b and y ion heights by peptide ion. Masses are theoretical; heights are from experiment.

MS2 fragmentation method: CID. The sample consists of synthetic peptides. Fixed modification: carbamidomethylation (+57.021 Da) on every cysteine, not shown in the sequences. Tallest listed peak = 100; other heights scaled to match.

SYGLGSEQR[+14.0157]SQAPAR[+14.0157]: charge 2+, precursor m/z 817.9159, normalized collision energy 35
251.103; I=6 <b2>
260.172; I=1 <y2>
308.124; I=19 <b3>
357.224; I=28 <y3>
407.238; I=3 <y7^2>
421.208; I=3 <b4>
428.262; I=22 <y4>
471.267; I=100 <y8^2>
478.230; I=3 <b5>
496.743; I=4 <b9^2>
535.789; I=4 <y9^2>
540.259; I=2 <b10^2>
556.320; I=19 <y5>
565.262; I=5 <b6>
579.305; I=8 <y10^2>
604.289; I=4 <b11^2>
607.815; I=11 <y11^2>
639.807; I=3 <b12^2>
643.352; I=73 <y6>
664.357; I=13 <y12^2>
688.334; I=3 <b13^2>
692.868; I=14 <y13^2>
694.304; I=2 <b7>
723.852; I=6 <b14^2>
774.400; I=12 <y14^2>
822.363; I=2 <b8>
941.528; I=9 <y8>
992.480; I=16 <b9>
1079.512; I=13 <b10>
1157.602; I=3 <y10>
1207.570; I=22 <b11>
1214.624; I=2 <y11>
1278.607; I=77 <b12>
1375.660; I=2 <b13>
1446.697; I=46 <b14>

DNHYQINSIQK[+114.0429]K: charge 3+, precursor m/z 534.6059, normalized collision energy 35
230.077; I=2 <b2>
259.158; I=2 <y3^2>
315.700; I=7 <y4^2>
329.633; I=5 <b5^2>
359.216; I=10 <y5^2>
367.136; I=4 <b3>
386.175; I=10 <b6^2>
389.251; I=15 <y2>
416.238; I=21 <y6^2>
443.196; I=12 <b7^2>
472.780; I=13 <y7^2>
486.712; I=32 <b8^2>
517.309; I=100 <y3>
543.254; I=7 <b9^2>
607.283; I=3 <b10^2>
618.341; I=4 <y9^2>
630.393; I=29 <y4>
658.258; I=33 <b5>
686.870; I=16 <y10^2>
717.425; I=37 <y5>
728.352; I=8 <b11^2>
743.892; I=2 <y11^2>
771.342; I=22 <b6>
831.468; I=19 <y6>
885.385; I=10 <b7>
944.552; I=1 <y7>
972.417; I=10 <b8>
1085.501; I=1 <b9>

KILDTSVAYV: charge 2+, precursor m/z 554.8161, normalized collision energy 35
242.186; I=1 <b2>
281.150; I=21 <y2>
352.187; I=7 <y3>
355.270; I=6 <b3>
414.745; I=7 <b8^2>
451.255; I=2 <y4>
470.297; I=5 <b4>
496.277; I=100 <b9^2>
538.287; I=4 <y5>
571.345; I=5 <b5>
639.335; I=3 <y6>
658.377; I=2 <b6>
754.362; I=4 <y7>
757.445; I=17 <b7>
828.483; I=49 <b8>
867.446; I=2 <y8>
991.546; I=33 <b9>

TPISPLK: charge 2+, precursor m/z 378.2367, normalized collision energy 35
147.113; I=5 <y1>
199.108; I=31 <b2>
260.197; I=1 <y2>
279.186; I=1 <y5^2>
312.192; I=9 <b3>
357.250; I=4 <y3>
399.224; I=1 <b4>
444.282; I=21 <y4>
496.277; I=2 <b5>
557.366; I=100 <y5>
609.361; I=7 <b6>

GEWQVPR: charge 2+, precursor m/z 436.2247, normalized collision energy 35
175.119; I=2 <y1>
187.071; I=15 <b2>
272.172; I=47 <y2>
343.193; I=100 <y5^2>
371.240; I=23 <y3>
373.151; I=14 <b3>
407.714; I=5 <y6^2>
499.299; I=22 <y4>
501.209; I=10 <b4>
600.278; I=29 <b5>
685.378; I=34 <y5>
697.330; I=2 <b6>

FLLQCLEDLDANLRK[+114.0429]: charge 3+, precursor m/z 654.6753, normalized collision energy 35
261.160; I=36 <b2>
358.214; I=16 <y5^2>
374.244; I=9 <b3>
415.728; I=5 <y6^2>
417.257; I=16 <y2>
472.270; I=10 <y7^2>
502.302; I=9 <b4>
529.783; I=5 <y8^2>
530.341; I=20 <y3>
594.304; I=8 <y9^2>
644.384; I=25 <y4>
662.333; I=3 <b5>
715.421; I=23 <y5>
730.862; I=32 <y11^2>
775.417; I=9 <b6>
794.891; I=33 <y12^2>
830.448; I=29 <y6>
851.435; I=100 <y13^2>
904.460; I=8 <b7>
907.975; I=8 <y14^2>
943.532; I=4 <y7>
1019.487; I=21 <b8>
1058.559; I=6 <y8>
1132.571; I=3 <b9>
1187.601; I=2 <y9>
1247.598; I=4 <b10>

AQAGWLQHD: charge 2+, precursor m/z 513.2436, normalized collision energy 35
200.103; I=34 <b2>
271.104; I=36 <y2>
328.162; I=3 <b4>
399.162; I=9 <y3>
413.696; I=10 <y7^2>
446.725; I=9 <b8^2>
477.725; I=10 <y8^2>
627.325; I=8 <b6>
698.326; I=11 <y5>
755.347; I=45 <y6>
826.384; I=100 <y7>

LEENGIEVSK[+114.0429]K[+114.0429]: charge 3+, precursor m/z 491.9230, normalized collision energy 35
243.134; I=21 <b2>
252.150; I=1 <y2^2>
261.156; I=43 <y1>
295.666; I=16 <y3^2>
345.201; I=32 <y4^2>
372.177; I=7 <b3>
409.722; I=17 <y5^2>
466.264; I=6 <y6^2>
486.219; I=4 <b4>
503.294; I=42 <y2>
543.241; I=47 <b5>
551.796; I=4 <y8^2>
590.326; I=100 <y3>
607.307; I=40 <b10^2>
616.318; I=63 <y9^2>
656.325; I=23 <b6>
680.839; I=39 <y10^2>
689.394; I=40 <y4>
785.368; I=59 <b7>
818.437; I=22 <y5>
884.436; I=16 <b8>

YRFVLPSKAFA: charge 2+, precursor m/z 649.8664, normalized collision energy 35
237.123; I=3 <y2>
308.160; I=1 <y3>
320.172; I=3 <b2>
388.726; I=3 <b6^2>
436.255; I=3 <y4>
467.240; I=2 <b3>
496.290; I=3 <b8^2>
523.287; I=67 <y5>
531.808; I=69 <b9^2>
566.309; I=16 <b4>
605.343; I=41 <b10^2>
620.340; I=23 <y6>
679.393; I=100 <b5>
733.424; I=5 <y7>
776.445; I=4 <b6>
863.477; I=17 <b7>
979.561; I=3 <y9>
991.572; I=20 <b8>
1062.609; I=7 <b9>

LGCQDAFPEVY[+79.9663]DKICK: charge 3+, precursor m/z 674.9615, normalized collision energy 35
307.143; I=5 <y2>
331.143; I=9 <b3>
332.178; I=2 <y5^2>
420.228; I=2 <y3>
453.693; I=5 <y6^2>
459.202; I=6 <b4>
503.227; I=13 <y7^2>
548.323; I=6 <y4>
567.749; I=3 <y8^2>
574.229; I=9 <b5>
616.275; I=100 <y9^2>
645.266; I=9 <b6>
663.349; I=7 <y5>
689.809; I=31 <y10^2>
725.328; I=29 <y11^2>
782.841; I=22 <y12^2>
792.334; I=18 <b7>
846.871; I=8 <y13^2>
858.871; I=1 <b14^2>
889.387; I=1 <b8>
906.379; I=18 <y6>
926.886; I=7 <y14^2>
938.886; I=1 <b15^2>
955.397; I=20 <y15^2>
1005.448; I=8 <y7>
1018.430; I=6 <b9>
1117.498; I=2 <b10>
1134.490; I=2 <y8>
1231.543; I=10 <y9>
1378.611; I=1 <y10>